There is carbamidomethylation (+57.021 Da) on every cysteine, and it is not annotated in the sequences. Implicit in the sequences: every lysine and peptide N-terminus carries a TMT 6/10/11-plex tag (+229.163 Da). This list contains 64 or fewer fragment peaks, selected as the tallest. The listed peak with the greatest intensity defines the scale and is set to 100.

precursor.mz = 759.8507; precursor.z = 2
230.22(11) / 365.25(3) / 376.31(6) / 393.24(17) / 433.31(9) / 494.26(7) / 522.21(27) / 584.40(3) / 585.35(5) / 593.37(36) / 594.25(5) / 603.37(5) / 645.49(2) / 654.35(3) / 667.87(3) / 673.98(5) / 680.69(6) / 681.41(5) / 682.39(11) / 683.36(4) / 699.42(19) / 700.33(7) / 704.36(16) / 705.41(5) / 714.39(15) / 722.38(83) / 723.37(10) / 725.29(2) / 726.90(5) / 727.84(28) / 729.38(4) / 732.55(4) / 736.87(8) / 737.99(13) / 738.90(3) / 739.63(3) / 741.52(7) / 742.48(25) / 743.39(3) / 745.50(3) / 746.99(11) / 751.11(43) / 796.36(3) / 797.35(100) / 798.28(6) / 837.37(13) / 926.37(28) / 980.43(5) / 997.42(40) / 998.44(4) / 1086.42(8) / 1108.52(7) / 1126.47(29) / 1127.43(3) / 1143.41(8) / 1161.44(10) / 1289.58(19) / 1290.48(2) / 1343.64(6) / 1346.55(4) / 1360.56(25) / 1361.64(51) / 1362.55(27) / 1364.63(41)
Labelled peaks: 376.31 y1; 433.31 y2; 593.37 y3; 722.38 y4; 837.37 y5; 997.42 y6; 1126.47 y7; 393.24 b1; 522.21 b2; 682.39 b3; 797.35 b4; 926.37 b5; 1086.42 b6; 1143.41 b7; 704.36 y4-H2O; 980.43 y6-NH3; 1108.52 y7-H2O; 365.25 a1; 494.26 a2; 654.35 a3; 751.11 prec-H2O^2+; 594.25 y3 isotope; 683.36 b3 isotope; 723.37 y4 isotope; 798.28 b4 isotope; 998.44 y6 isotope; 1127.43 y7 isotope
Matches:
- YECDECGK (prob. 99%)
Mods: only the fixed ones
Formula: C57[13C]8H101N13[15N]2O22S2
Share of listed intensity explained: 57%
Bond coverage: 7 of 7
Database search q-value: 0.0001
Order not shown by the fragments: none

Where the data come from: Sampled organism(s): Homo sapiens. The sample: fraction: 5. Digestion of the proteins employed trypsin. The instrument was Orbitrap Fusion Lumos, and the fragmentation method was CID. Expect fragment mass errors of up to 0.5 m/z.